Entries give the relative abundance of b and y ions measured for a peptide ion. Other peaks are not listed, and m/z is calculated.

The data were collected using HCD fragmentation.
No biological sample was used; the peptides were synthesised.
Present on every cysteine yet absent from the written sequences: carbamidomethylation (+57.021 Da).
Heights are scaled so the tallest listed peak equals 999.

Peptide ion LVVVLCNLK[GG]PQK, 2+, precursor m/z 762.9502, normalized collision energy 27
147.113 <150> = y1
213.160 <460> = b2
312.228 <529> = b3
372.224 <999> = y3
411.297 <300> = b4
501.263 <60> = y7 2+
524.381 <100> = b5
557.805 <140> = y8 2+
607.340 <140> = y9 2+
614.362 <230> = y4
656.874 <240> = y10 2+
727.446 <80> = y5
798.454 <70> = b7
841.489 <200> = y6
911.538 <110> = b8
1001.520 <639> = y7
1114.604 <679> = y8
1153.676 <330> = b9
1213.672 <360> = y9
1312.741 <240> = y10

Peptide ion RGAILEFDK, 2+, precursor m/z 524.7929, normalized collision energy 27
147.113 <549> = y1
262.140 <430> = y2
285.167 <20> = b3
320.692 <30> = b6 2+
398.251 <130> = b4
409.208 <460> = y3
511.335 <290> = b5
538.251 <100> = y4
640.378 <869> = b6
651.335 <60> = y5
764.419 <20> = y6
787.446 <420> = b7
892.477 <50> = y8
902.473 <999> = b8

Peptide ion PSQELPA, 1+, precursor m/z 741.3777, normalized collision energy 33
185.092 <60> = b2
187.108 <110> = y2
300.192 <50> = y3
313.151 <260> = b3
442.193 <999> = b4
555.277 <420> = b5
652.330 <30> = b6

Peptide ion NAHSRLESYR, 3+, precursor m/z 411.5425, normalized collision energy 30
175.119 <120> = y1
186.087 <40> = b2
323.146 <20> = b3
338.182 <40> = y2
412.225 <190> = y6 2+
425.214 <160> = y3
455.741 <879> = y7 2+
524.270 <999> = y8 2+
554.257 <70> = y4
559.789 <290> = y9 2+
667.341 <70> = y5

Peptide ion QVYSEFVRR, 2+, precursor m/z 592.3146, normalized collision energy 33
175.119 <999> = y1
228.134 <509> = b2
289.182 <120> = y4 2+
331.220 <50> = y2
353.703 <30> = y5 2+
391.198 <110> = b3
397.219 <80> = y6 2+
430.288 <50> = y3
478.751 <400> = y7 2+
505.259 <60> = b8 2+
528.285 <240> = y8 2+
577.357 <240> = y4
706.399 <90> = y5
793.432 <340> = y6
956.495 <659> = y7
1009.510 <320> = b8
1055.563 <60> = y8

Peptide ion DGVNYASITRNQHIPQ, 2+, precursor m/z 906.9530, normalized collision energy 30
147.076 <100> = y1
244.129 <999> = y2
272.124 <30> = b3
357.213 <40> = y3
386.167 <40> = b4
549.230 <30> = b5
620.267 <20> = b6
660.321 <20> = b12 2+
728.850 <310> = b13 2+
771.395 <80> = y13 2+
785.392 <100> = b14 2+
993.522 <20> = y8
1191.575 <10> = b11
1193.639 <40> = y10
1264.676 <30> = y11
1319.634 <80> = b12
1427.739 <20> = y12
1456.693 <60> = b13
1541.782 <110> = y13
1569.777 <140> = b14

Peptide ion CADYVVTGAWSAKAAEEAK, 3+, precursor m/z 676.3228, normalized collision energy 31
147.113 <300> = y1
232.075 <470> = b2
347.102 <729> = b3
510.165 <160> = b4
545.780 <190> = y10 2+
609.234 <300> = b5
609.809 <200> = y12 2+
660.333 <500> = y13 2+
708.302 <120> = b6
709.867 <529> = y14 2+
746.404 <619> = y7
759.402 <220> = y15 2+
809.350 <70> = b7
817.441 <669> = y8
840.933 <120> = y16 2+
866.371 <130> = b8
898.447 <300> = y17 2+
904.473 <999> = y9
937.408 <220> = b9
1090.553 <440> = y10
1218.611 <230> = y12
1319.659 <230> = y13
1418.727 <110> = y14

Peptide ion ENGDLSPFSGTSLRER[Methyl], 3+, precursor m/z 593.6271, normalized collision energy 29
189.135 <40> = y1
244.093 <30> = b2
416.735 <20> = y7 2+
460.251 <50> = y8 2+
533.786 <50> = y9 2+
582.312 <999> = y10 2+
625.828 <769> = y11 2+
682.370 <350> = y12 2+
739.884 <110> = y13 2+
768.394 <340> = y14 2+
825.416 <30> = y15 2+

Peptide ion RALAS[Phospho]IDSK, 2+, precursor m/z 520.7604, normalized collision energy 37
147.113 <529> = y1
228.146 <20> = b2
234.145 <999> = y2
341.230 <80> = b3
349.172 <100> = y3
412.267 <90> = b4
462.256 <30> = y4
807.376 <20> = b7

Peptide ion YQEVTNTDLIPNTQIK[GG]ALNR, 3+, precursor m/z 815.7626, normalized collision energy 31
175.119 <60> = y1
289.162 <100> = y2
292.129 <500> = b2
402.246 <80> = y3
414.756 <30> = y6 2+
421.172 <360> = b3
473.283 <220> = y4
520.240 <100> = b4
529.309 <30> = y8 2+
586.331 <20> = y9 2+
621.288 <40> = b5
634.857 <390> = y10 2+
691.399 <20> = y11 2+
715.421 <260> = y5
735.331 <20> = b6
828.505 <180> = y6
836.378 <10> = b7
951.405 <90> = b8
956.564 <110> = y7
1057.611 <130> = y8
1064.490 <40> = b9
1171.654 <80> = y9
1177.573 <10> = b10
1268.707 <999> = y10
1381.791 <50> = y11
1494.875 <10> = y12

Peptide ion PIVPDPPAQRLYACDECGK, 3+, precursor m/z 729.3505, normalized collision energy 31
204.134 <20> = y2
211.144 <370> = b2
310.213 <80> = b3
364.165 <40> = y3
493.208 <40> = y4
522.292 <10> = b5
608.234 <10> = y5
768.265 <20> = y6
784.353 <60> = y13 2+
832.880 <999> = y14 2+
839.302 <20> = y7
938.919 <80> = y16 2+
988.454 <30> = y17 2+
1567.699 <10> = y13